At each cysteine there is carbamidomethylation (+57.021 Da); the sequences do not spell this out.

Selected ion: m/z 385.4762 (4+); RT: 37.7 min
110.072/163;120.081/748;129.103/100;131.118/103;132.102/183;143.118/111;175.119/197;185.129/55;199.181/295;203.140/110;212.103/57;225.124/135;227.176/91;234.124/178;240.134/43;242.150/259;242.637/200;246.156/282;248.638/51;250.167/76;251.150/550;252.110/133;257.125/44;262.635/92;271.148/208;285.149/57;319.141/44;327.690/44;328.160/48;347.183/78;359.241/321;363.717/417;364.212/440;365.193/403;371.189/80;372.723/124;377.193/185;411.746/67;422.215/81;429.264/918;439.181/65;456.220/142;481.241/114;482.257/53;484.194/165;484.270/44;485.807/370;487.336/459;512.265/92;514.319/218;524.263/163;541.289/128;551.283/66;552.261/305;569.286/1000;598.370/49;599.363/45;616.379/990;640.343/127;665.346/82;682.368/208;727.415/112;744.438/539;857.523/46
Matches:
#1 IHNFGLIQEKLAR, 0.99
Modified residues: none | Elemental formula: C70H115N21O18 | Error: +1.8 ppm | Bonds covered: 11 of 12 | Species: Homo sapiens | Observed mass: 1537.876 Da
Fragment annotation: H immonium = 110.072 | F immonium = 120.081 | y1 = 175.119 | internal LA = 185.129 | internal LI-CO = 199.181 | internal LI = 227.176 | internal IQ = 242.150 | y2 = 246.156 | b2 = 251.150 | internal HN = 252.110 | b5^2 = 285.149 | internal NFG = 319.141 | b3-H2O = 347.183 | y3 = 359.241 | y6-H2O^2 = 363.717 | y6-NH3^2 = 364.212 | b3 = 365.193 | y6^2 = 372.723 | y7^2 = 429.264 | a4 = 484.270 | y8^2 = 485.807 | y4 = 487.336 | b4 = 512.265 | y9^2 = 514.319 | a5 = 541.289 | b5-NH3 = 552.261 | b5 = 569.286 | y5-H2O = 598.370 | y5 = 616.379 | b6-NH3 = 665.346 | b6 = 682.368 | y6-NH3 = 727.415 | y6 = 744.438 | y7 = 857.523

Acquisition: Origin (species): Homo sapiens. Digestion enzyme: trypsin. The technique used to fragment the peptides was HCD.